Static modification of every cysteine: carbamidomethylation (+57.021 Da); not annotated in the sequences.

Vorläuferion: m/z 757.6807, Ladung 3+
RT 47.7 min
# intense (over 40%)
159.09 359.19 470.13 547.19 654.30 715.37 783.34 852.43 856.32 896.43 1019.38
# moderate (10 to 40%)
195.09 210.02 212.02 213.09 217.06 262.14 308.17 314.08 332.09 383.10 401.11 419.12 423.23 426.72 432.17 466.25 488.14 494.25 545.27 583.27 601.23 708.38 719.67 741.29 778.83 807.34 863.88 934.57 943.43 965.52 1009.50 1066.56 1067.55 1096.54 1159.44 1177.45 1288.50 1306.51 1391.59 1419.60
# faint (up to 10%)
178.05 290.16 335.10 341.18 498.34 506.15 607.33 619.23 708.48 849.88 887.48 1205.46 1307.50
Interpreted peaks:
| m/z | ion |
|---|---|
| 262.14 | y2 |
| 359.19 | y3 |
| 545.27 | y4 |
| 715.37 | y6 |
| 852.43 | y7 |
| 426.72 | y7 2+ |
| 965.52 | y8 |
| 1066.56 | y9 |
| 432.17 | b3 |
| 547.19 | b4 |
| 741.29 | b6 |
| 856.32 | b7 |
| 1019.38 | b8 |
| 1205.46 | b9 |
| 1306.51 | b10 |
| 1419.60 | b11 |
| 778.83 | b12 2+ |
| 807.34 | b13 2+ |
| 863.88 | b14 2+ |
| 341.18 | y3-H2O |
| 1288.50 | b10-H2O |
| 195.09 | int. HG |
| 213.09 | int. DP |
| 308.17 | int. IHG |
| 494.25 | int. HGLW |
| 159.09 | immonium W |
Call: DCRDPPDYWTIHGLWPDK [99%]
Molecular formula: C103H143N27O30S
Explained intensity: 50%
Backbone bonds with an ion: 13 of 17
From protein: Ribonuclease T2 (RNASET2, O00584)
Protein's organism: Homo sapiens

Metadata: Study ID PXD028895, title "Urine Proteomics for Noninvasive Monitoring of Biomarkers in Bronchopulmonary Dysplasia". Organism of origin: Homo sapiens. The enzyme used for digestion was trypsin. These are HCD spectra acquired on Q Exactive.